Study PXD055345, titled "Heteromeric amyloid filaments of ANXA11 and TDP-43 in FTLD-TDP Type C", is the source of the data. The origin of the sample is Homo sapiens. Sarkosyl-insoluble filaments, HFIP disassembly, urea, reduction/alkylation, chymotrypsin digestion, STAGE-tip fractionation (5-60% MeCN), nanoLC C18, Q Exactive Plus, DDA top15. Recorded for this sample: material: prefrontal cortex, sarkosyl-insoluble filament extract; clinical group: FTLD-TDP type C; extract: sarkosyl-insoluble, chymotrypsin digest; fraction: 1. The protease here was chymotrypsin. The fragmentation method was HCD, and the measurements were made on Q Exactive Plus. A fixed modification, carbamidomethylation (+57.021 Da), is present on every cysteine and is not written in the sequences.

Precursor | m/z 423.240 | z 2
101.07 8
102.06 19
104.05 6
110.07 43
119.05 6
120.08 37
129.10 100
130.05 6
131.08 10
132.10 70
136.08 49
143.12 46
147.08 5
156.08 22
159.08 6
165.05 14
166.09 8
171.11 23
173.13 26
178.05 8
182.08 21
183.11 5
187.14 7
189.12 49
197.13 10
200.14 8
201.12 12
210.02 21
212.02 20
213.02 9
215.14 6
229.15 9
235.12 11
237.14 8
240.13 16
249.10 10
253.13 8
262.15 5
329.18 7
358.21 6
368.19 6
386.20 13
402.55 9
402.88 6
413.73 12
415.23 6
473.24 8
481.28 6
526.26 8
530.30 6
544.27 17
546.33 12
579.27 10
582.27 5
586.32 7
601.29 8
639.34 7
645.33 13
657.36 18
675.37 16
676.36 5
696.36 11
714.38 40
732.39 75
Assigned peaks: y1 +L (132.10); y2 +G (189.12); y6 (546.33); y7 +E (675.37); y8 +G (732.39); b2 +LG (171.11); b6 (586.32); b7 +A (657.36); b7^2+ (329.18); b8 +G (714.38); b5-18 (481.28); b7-18 (639.34); b8-18 (696.36); a2 (143.12); internal KASA (358.21); internal GEKA (386.20); imm. E (102.06)
Shortlist: {"LGEKASAGL": "high, 99%"}
Modifications: none | Monoisotopic mass: 844.4654 Da | Explained intensity: 39% | Neutral mass: 844.465 Da | Order taken from the database: K4-S6